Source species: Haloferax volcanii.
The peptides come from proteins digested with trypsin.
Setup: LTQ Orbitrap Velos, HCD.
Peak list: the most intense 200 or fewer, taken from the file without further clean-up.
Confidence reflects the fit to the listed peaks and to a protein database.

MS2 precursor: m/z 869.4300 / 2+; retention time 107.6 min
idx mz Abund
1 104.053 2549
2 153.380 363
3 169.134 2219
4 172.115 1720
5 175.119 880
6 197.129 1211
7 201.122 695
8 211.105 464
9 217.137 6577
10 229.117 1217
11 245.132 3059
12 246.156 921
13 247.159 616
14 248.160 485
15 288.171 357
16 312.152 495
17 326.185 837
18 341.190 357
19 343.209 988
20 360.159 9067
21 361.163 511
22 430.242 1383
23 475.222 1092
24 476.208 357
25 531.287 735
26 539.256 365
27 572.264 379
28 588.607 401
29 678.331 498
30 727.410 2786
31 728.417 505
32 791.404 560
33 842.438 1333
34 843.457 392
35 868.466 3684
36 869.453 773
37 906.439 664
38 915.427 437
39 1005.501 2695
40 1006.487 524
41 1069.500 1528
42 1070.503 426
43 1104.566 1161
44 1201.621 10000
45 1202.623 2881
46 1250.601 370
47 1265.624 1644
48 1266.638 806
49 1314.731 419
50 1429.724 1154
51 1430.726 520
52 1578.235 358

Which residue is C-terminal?
R, arginine.

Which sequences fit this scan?
MLDLPVYDLM[+15.9949]TSPAR - 99%

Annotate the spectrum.
y11-CH4SO 1201.621, b3 360.159, a2 217.137, b2 245.132, y11-CH4SO M+1 1202.623, y7-CH4SO 727.410, y9-CH4SO 1005.501, imm M 104.053, int PV-CO 169.134, y11 1265.624, y9 1069.500, y4 430.242, y8-CH4SO 842.438, int LD 229.117, int PV 197.129, y10-CH4SO 1104.566, y13-CH4SO 1429.724, int PVYD 475.222, y3 343.209, y2 246.156, y1 175.119, y3-NH3 326.185, y11 M+1 1266.638, y5 531.287, int LD-CO 201.122, y8 906.439, y7 791.404, y13-CH4SO M+1 1430.726, b3 M+1 361.163, y7-CH4SO M+1 728.417, y6 678.331, y9 M+1 1070.503

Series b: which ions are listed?
b2 and b3.

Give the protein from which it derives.
CBS domain-containing protein (FQA18_03875, A0A558GDP7), residues 197 to 211 (not unique: other genes encoding it, 1).

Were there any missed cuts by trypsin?
Zero.

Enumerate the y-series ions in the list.
y1, y2, y3, y4, y5, y6, y7, y8, y9 and y11.